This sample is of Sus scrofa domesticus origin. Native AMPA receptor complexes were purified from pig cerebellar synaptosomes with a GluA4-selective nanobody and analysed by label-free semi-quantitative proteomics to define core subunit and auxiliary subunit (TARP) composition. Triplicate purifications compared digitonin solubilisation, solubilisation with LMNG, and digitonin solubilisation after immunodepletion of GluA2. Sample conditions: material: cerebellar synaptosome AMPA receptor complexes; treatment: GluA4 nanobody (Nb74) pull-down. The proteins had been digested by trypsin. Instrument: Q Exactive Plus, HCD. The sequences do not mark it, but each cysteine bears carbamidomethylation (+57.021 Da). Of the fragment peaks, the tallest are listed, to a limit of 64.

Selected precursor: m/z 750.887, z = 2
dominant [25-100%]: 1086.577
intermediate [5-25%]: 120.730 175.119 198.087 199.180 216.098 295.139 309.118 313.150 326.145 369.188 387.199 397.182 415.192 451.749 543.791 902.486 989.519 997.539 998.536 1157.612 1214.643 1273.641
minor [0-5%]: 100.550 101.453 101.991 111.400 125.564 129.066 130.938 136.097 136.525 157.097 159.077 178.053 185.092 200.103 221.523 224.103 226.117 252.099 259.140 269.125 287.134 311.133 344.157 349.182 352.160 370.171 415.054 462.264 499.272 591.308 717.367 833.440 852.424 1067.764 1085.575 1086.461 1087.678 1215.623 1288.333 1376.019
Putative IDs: {"GASAGAPSPTLELSSR": "99%"}
Molecular formula: C62H105N19O24 | Calculated monoisotopic mass: 1499.7580 Da | Backbone bonds with an ion: 11 of 15 | Measured neutral mass: 1499.759 Da | Peptide ends: one end was not made by the enzyme
Peak annotations: b2 = 129.07 | internal-PS-CO = 157.10 | internal-AS = 159.08 | y1 = 175.12 | internal-PS = 185.09 | b3-H2O = 198.09 | internal-AGA = 200.10 | b3 = 216.10 | internal-GAP = 226.12 | a4 = 259.14 | b4-H2O = 269.13 | b4 = 287.13 | internal-GAPS = 313.15 | b5-H2O = 326.15 | b5 = 344.16 | y3 = 349.18 | a6 = 387.20 | b6-H2O = 397.18 | b6 = 415.19 | y8²⁺ = 451.75 | y4 = 462.26 | y10²⁺ = 543.79 | y5 = 591.31 | y8 = 902.49 | y9 = 989.52 | y10 = 1086.58 | y11 = 1157.61 | y12 = 1214.64